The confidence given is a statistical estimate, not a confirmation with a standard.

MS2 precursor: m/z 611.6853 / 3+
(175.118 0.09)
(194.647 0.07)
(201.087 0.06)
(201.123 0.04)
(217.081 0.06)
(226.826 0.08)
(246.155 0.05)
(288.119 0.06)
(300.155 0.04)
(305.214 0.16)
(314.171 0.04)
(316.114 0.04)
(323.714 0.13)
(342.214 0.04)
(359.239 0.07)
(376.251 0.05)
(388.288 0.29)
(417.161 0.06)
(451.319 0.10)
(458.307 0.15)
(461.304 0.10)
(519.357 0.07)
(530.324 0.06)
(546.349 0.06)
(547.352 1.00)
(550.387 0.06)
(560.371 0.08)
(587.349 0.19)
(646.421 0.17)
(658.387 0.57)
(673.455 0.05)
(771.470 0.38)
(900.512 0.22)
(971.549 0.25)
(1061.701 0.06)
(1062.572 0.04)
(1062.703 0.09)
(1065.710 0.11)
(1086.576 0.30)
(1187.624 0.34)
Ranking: {"NK[+304.2071]VTDAEIAEVLAR": "confident, 99%"}
Formula: C73[13C]7H138N20[15N]2O26
Calculated monoisotopic mass: 1832.0328 Da
Precursor error: +0.7 ppm
Precursor neutral mass: 1832.034 Da
Stretches of unproven order: N1-K2
What each peak is:
547.352,b2
658.387,y6
771.470,y7
1187.624,y11
1086.576,y10
971.549,y9
900.512,y8
587.349,y5
646.421,b3
305.214,cleaved tag
458.307,y4
323.714,b3++
175.118,y1
519.357,a2
359.239,y3
217.081,int(TD)
530.324,b2-NH3
201.087,int(AE)
288.119,int(TDA)
417.161,int(TDAE)
246.155,y2
316.114,int(DAE)
342.214,y3-NH3
201.123,int(VT)
314.171,int(AEI)
300.155,int(AEV)
1062.572,b7

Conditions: The sample was digested using trypsin. The instrument used was Orbitrap Fusion Lumos.